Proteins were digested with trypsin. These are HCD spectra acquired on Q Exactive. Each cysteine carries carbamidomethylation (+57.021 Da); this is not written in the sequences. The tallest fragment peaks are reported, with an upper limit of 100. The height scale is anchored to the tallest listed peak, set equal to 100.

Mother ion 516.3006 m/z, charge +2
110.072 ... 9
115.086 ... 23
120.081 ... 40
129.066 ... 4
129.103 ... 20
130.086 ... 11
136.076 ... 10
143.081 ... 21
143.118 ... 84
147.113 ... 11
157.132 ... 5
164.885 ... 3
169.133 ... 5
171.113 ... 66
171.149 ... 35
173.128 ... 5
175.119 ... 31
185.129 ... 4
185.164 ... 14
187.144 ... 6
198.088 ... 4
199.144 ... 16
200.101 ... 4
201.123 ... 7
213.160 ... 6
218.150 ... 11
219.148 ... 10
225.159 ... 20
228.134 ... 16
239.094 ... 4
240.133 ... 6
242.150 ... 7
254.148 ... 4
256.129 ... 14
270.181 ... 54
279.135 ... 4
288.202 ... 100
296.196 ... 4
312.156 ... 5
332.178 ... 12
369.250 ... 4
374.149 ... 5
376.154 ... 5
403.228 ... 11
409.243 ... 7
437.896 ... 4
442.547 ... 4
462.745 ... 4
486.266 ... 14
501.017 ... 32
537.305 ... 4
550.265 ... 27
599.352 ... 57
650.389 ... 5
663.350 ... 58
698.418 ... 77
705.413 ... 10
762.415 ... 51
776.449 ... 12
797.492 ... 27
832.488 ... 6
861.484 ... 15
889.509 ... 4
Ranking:
* GLVVLM[Oxidation]DIR: 99%
Modifications: oxidation on M6 | Explained intensity: 66% | Cleavages seen: 7 of 8 | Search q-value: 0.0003 | Order not shown by the fragments: G1-L2
Fragment annotation:
175.119 y1+
288.202 y2+
403.228 y3+
550.265 y4+
663.350 y5+
332.178 y5++
762.415 y6+
861.484 y7+
171.113 b2+
270.181 b3+
369.250 b4+
486.266 y4-CH4SO+
599.352 y5-CH4SO+
698.418 y6-CH4SO+
797.492 y7-CH4SO+
143.118 a2+
171.149 int(VV-CO)
185.164 int(LV-CO)
199.144 int(VV)
213.160 int(LV)
376.154 int(LM[Oxidation]D)